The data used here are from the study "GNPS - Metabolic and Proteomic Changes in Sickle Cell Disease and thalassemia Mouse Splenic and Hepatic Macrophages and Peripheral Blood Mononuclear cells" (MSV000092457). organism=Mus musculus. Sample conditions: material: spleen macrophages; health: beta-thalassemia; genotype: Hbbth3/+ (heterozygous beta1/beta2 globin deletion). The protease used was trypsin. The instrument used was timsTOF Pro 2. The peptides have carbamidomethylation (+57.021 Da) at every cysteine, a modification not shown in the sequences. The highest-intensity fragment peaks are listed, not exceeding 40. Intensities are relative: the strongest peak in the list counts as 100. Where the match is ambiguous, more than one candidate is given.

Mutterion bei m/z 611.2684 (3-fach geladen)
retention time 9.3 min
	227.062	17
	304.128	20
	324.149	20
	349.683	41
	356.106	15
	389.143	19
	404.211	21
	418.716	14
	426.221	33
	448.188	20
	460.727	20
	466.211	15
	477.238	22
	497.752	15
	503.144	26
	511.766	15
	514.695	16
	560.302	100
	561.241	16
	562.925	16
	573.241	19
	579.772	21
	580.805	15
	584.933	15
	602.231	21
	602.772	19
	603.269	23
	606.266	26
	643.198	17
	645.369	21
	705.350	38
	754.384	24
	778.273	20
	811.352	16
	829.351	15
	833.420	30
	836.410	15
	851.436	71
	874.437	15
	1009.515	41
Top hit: QDEM(ox)M(ox)GVASPGHGVQEK
Conf.: 0.90
Precursor error: -2.3 ppm
Cleavages seen: 5 of 16
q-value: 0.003
Neutral mass: 1830.783 Da
Residues the ladder does not order: Q1-V7, A8-S9, G11-H12, G13-V14, Q15-K17
Peak identities:
y5 560.302
y8 851.436
y10 1009.515
y8^2 426.221
y8-H2O 833.420
b4-NH3 503.144
y7 754.384
y3 404.211
y9-H2O^2 460.727
b2-NH3 227.062
b3-NH3 356.106